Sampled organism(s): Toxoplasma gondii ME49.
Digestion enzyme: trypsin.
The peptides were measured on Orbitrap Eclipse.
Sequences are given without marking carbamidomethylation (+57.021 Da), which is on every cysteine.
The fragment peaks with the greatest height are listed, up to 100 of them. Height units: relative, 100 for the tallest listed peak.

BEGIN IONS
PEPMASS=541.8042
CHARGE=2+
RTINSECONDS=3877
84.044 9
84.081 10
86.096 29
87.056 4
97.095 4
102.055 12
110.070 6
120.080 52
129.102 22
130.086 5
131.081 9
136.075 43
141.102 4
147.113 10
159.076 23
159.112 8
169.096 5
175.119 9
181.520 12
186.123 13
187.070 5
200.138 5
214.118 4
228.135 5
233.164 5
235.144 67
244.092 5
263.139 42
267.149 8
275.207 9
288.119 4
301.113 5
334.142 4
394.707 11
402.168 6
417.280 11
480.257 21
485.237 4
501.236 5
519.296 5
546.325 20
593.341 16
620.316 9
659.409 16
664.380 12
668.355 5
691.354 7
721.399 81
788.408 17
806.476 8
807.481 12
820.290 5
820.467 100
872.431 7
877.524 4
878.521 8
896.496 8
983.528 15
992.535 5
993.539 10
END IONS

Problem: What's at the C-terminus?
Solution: Residue: arginine (R).

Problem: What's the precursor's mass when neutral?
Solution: From (m/z − 1.00728) × 2 we get 1081.594 Da.

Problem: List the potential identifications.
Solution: {"VYVGALGTFR": "secure, 99%"}

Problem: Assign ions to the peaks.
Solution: immonium L/I 86.10, immonium F 120.08, internal GT-CO 131.08, immonium Y 136.08, internal GT 159.08, y1 175.12, internal VGA 228.14, a2 235.14, b2 263.14, y4 480.26, y5 593.34, y6 664.38, y7 721.40, y8 820.47, y9 983.53